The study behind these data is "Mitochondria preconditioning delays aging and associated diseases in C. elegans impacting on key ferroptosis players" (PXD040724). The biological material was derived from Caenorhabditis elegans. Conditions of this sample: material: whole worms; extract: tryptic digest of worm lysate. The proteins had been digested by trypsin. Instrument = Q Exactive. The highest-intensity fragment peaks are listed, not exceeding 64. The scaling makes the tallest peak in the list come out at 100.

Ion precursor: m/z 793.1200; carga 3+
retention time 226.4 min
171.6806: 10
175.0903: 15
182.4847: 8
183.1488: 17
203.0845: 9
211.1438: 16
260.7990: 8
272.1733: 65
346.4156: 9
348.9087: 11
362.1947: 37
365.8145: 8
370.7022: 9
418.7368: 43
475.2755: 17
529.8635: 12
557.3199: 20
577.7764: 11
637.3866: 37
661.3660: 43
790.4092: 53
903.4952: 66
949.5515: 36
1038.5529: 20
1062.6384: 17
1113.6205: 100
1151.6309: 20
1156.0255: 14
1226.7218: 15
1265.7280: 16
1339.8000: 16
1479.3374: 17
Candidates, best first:
* MAPFLDLHLIIPLLEFIEPR | highly likely, 90%
Mods: none
Formula: C115H181N25O27S
Error: +4.3 ppm
Protein: Eukaryotic translation initiation factor 3 subunit E (eif-3.E, O61820)
Protein positions: 10-29
Residues whose order the peaks leave open: M1-A2, P3-L9, P12-L13, F16-E18, P19-R20
Peak assignments: {"a2": 175.0903, "internal IP-CO": 183.1488, "b2": 203.0845, "internal IP": 211.1438, "y2": 272.1733, "y9++": 557.3199, "y5": 661.3660, "y6": 790.4092, "y7": 903.4952, "b9": 1038.5529, "y9": 1113.6205, "b10": 1151.6309, "y10": 1226.7218, "y11": 1339.8000}